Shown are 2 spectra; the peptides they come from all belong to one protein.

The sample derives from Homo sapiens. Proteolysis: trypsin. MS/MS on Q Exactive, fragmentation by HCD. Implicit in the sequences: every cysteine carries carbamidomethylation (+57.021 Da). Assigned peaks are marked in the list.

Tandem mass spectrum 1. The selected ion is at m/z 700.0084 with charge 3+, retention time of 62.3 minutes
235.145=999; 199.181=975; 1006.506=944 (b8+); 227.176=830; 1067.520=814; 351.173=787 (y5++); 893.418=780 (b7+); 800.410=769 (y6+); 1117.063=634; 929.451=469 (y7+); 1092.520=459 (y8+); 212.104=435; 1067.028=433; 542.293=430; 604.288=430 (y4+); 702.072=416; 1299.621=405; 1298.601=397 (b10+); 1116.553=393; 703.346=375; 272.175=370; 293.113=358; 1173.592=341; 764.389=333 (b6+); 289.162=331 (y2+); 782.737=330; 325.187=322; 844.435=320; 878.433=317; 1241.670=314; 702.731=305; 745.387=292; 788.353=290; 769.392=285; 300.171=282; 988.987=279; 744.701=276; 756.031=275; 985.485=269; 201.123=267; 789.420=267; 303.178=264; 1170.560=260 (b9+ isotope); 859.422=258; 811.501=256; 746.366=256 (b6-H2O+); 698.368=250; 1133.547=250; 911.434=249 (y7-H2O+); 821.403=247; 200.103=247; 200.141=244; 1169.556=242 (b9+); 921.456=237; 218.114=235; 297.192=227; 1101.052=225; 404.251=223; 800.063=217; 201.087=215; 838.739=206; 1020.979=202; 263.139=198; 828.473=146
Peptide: KQLCSFEIYEVPWENR
Reliability: almost certain

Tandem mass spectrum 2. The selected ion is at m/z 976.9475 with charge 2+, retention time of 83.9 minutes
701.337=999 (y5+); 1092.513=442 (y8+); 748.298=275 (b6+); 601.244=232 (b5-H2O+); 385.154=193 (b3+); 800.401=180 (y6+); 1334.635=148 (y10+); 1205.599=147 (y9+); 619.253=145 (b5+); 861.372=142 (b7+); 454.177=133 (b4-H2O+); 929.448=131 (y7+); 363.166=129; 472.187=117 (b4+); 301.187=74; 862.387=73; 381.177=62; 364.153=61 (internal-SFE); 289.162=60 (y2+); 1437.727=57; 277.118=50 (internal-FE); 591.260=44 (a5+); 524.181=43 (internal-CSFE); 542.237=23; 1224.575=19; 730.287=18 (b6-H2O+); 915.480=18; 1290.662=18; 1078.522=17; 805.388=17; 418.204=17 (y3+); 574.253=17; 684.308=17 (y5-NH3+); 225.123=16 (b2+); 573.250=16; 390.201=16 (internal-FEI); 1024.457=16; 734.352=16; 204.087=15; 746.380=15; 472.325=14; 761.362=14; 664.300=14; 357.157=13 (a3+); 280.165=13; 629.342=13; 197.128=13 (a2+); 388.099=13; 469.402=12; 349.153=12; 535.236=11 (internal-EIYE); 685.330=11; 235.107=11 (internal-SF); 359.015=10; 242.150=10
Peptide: [Gln->pyro-Glu]-QLCSFEIYEVPWENR
Reliability: almost certain

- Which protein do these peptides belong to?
  Cystatin-SN (CST1, P01037).

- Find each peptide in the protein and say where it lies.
  KQLCSFEIYEVPWENR (115-130), QLCSFEIYEVPWENR (116-130).

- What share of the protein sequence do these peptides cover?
  The sequence coverage is 16 of 141 residues, equal to 11%.